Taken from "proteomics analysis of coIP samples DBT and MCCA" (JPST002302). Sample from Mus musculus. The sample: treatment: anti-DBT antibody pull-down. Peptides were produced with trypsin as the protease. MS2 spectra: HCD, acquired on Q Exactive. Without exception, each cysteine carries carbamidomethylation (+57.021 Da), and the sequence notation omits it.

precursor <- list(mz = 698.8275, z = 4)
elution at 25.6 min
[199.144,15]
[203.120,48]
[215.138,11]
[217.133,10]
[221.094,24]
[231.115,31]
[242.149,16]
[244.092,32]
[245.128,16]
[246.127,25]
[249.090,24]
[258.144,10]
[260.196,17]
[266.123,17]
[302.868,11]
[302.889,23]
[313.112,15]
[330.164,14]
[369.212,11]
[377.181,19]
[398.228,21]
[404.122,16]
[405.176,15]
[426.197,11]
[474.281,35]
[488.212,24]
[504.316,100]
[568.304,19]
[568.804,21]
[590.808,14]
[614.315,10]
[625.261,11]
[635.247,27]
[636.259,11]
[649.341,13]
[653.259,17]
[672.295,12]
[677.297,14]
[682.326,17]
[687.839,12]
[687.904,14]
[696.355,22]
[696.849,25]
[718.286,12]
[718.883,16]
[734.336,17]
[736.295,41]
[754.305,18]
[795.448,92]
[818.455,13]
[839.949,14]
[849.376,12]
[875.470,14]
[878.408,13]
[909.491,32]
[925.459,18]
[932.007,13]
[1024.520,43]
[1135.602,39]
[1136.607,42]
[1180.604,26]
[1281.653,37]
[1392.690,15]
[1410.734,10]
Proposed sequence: M(+15.99)TPSGYTLDQCIQTGVDNPGHPFIK
Confidence: fairly confident
Calculated mass: 2791.2946 Da
Explained intensity: 56%
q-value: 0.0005
Observed mass: 2791.281 Da
Order not fixed by the main ion series: M1-T2, P3-Y6, L8-Q13, G15-V16, P19-H21, P22-F23, I24-K25
Ions assigned: 215.138 (TL internal), 217.133 (PF-CO internal), 221.094 (a2+), 242.149 (IQ internal), 244.092 (DQ internal), 245.128 (PF internal), 249.090 (b2+), 258.144 (TGV internal), 260.196 (y2+), 330.164 (TLD internal), 398.228 (y7++), 404.122 (DQC internal), 405.176 (PSGY internal), 426.197 (b5-CH4SO+), 504.316 (y4+), 590.808 (y11++), 625.261 (a6+), 635.247 (b6-H2O+), 649.341 (PGHPFI internal), 653.259 (b6+), 696.355 (y13-H2O++), 696.849 (y13-NH3++), 736.295 (b7-H2O+), 754.305 (b7+), 795.448 (y7+), 849.376 (b8-H2O+), 909.491 (y8+), 1024.520 (y9+), 1180.604 (y11+), 1281.653 (y12+), 1392.690 (y13-NH3+)